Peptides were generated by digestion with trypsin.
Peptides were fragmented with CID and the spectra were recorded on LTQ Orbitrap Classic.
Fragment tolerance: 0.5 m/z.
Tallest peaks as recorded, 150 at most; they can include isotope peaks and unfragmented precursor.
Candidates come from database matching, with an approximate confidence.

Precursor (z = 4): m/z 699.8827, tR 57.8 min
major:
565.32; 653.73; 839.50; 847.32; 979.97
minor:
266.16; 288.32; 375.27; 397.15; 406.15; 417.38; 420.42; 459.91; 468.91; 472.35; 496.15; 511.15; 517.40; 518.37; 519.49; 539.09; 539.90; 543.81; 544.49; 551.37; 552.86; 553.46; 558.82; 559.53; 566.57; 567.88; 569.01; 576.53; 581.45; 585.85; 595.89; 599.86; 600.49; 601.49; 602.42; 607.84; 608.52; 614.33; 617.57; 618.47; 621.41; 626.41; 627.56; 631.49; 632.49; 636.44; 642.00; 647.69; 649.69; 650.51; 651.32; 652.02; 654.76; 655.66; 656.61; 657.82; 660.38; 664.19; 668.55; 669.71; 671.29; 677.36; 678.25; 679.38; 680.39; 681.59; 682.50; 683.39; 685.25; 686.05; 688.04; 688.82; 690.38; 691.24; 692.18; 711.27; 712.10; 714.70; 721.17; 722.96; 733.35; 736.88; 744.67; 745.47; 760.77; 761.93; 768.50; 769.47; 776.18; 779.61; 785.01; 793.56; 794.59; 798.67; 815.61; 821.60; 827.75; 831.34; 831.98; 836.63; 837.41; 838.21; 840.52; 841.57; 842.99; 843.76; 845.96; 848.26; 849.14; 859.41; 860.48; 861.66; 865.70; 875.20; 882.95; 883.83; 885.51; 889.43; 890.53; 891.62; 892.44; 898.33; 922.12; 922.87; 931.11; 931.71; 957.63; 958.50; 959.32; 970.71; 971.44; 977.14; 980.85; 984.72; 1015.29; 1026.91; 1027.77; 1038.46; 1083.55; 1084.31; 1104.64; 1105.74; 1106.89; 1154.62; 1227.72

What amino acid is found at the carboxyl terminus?
It is arginine (R).

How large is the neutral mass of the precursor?
Applying (m/z − 1.00728) × 4 yields 2795.502 Da.

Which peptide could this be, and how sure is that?
  KAAEEAPAAPPAPPAPTKEEVLLTEIR (prob. 0.99)

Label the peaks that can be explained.
y18+++ = 653.73, b9+ = 839.50, y15++ = 847.32, y15+++ = 565.32, y18++ = 979.97, b9+ M+1 = 840.52, y17++ = 931.11, b12++ = 552.86, b12+ = 1104.64, b10++ = 468.91, b23+++ = 760.77, y19+++ = 677.36, b12+ M+1 = 1105.74

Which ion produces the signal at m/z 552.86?
The peak at m/z 552.86 is the ion b12++, which here means the first 12 residues (KAAEEAPAAPPA), charge 2+.